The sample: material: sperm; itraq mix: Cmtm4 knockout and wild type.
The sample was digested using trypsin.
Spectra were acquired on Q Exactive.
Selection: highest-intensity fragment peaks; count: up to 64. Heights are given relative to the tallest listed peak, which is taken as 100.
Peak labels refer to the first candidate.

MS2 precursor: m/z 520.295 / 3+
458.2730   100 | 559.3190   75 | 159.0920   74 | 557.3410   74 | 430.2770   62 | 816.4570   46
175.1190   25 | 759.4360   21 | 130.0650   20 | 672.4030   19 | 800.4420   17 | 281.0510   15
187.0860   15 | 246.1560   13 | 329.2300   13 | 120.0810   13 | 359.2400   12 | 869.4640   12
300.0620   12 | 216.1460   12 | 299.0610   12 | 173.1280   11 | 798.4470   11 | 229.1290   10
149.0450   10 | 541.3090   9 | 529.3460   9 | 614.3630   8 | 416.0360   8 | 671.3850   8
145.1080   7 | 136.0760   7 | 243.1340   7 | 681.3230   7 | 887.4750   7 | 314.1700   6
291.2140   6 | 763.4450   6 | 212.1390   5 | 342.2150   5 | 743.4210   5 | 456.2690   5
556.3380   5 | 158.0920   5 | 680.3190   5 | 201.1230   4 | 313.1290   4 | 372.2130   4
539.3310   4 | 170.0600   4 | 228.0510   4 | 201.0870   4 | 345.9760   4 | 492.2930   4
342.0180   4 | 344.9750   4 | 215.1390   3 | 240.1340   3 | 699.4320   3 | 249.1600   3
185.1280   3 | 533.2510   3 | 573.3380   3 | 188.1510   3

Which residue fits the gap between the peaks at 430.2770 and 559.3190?
The match is glutamate (E): gap 129.0420, residue mass 129.0426.

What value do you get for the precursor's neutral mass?
Take the m/z, subtract 1.00728, multiply what remains by 3, and you get 1557.863 Da.

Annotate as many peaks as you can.
145.11 -> whole tag, 158.09 -> y1-NH3+, 159.09 -> W immonium, 173.13 -> SL-CO internal, 175.12 -> y1+, 185.13 -> AL internal, 188.15 -> a1+, 201.09 -> EA internal, 201.12 -> SL internal, 215.14 -> LE-CO internal, 216.15 -> b1+, 229.13 -> y2-NH3+, 243.13 -> LE internal, 246.16 -> y2+, 314.17 -> LEA internal, 329.23 -> b2+, 342.22 -> y3-NH3+, 359.24 -> y3+, 430.28 -> y4+, 458.27 -> b3+, 529.35 -> a4+, 539.33 -> b4-H2O+, 541.31 -> y5-H2O+, 557.34 -> b4+, 559.32 -> y5+, 672.40 -> y6+, 743.42 -> b5+, 759.44 -> y7+, 798.45 -> y8-H2O+, 800.44 -> b6+, 816.46 -> y8+, 869.46 -> b7-H2O+, 887.48 -> b7+

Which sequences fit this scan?
[iTRAQ4plex]-ALEVWGSLEALAR - almost certain

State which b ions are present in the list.
b1, b2, b3, b4, b5, b6 and b7.